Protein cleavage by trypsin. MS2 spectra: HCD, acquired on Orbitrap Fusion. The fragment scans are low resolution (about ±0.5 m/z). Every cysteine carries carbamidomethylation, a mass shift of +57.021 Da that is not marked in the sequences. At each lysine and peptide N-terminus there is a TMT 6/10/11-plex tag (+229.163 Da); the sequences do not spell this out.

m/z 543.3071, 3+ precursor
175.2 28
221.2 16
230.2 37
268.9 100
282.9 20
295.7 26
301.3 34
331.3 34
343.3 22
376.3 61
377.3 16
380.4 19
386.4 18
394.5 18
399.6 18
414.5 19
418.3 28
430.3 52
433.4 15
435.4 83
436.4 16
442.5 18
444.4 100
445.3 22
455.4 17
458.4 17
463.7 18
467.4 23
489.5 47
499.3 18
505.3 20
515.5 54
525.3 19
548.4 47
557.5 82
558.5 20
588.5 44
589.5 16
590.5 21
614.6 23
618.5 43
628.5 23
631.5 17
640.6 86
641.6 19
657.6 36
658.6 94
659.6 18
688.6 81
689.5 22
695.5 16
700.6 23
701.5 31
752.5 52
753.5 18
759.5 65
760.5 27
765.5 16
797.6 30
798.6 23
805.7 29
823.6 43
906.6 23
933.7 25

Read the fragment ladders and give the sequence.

Precursor m/z 543.3071, charge 3+, neutral mass 1626.899 Da.

y ions in order from the C-terminus, measured from water plus a proton (19.018):
y1 175.2: +156.2 = R
y3 435.4: +260.2 = a gap that could be E + M, or F + L/I, or L/I + M(+15.99), or P + Y
y4 548.4: +113.0 = L/I
y5 695.5: +147.1 = tentatively F, or M(+15.99)
y6 752.5: +57.0 = G
y7 823.6: +71.1 = A
Gap between the last y ion and the whole peptide (MH+): 804.3 = a gap (residues unknown)

The b series is read from the N-terminus and starts from a proton (1.007):
b1 331.3: +330.3 = T with the terminal +229.16
b2 444.4: +113.1 = L/I
b3 557.5: +113.1 = L/I
b4 658.6: +101.1 = T
b5 805.7: +147.1 = F
b 933.7: +128.0 = a gap that could be Q, or A + G

Putting the steps together: TLLTFAG[gap 147.1]L[gap 260.2]R. This is not a full sequence. Each L may be isoleucine.

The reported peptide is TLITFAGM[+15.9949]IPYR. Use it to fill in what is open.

Gap 147.1 -> M[+15.9949] (147.035)
Gap 260.2 -> PY (260.116)
Calculated mass 1626.901 Da; observed 1626.899 Da.

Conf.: 99%
Assigned peaks:
175.2	y1
435.4	y3
548.4	y4
695.5	y5
752.5	y6
823.6	y7
331.3	b1
444.4	b2
557.5	b3
658.6	b4
805.7	b5
933.7	b7
467.4	b7++
418.3	y3-NH3
458.4	b7-H2O++
588.5	b9-H2O++
640.6	b4-H2O or y11-H2O++
436.4	y3 M+1
445.3	b2 M+1
558.5	b3 M+1
659.6	b4 M+1
753.5	y6 M+1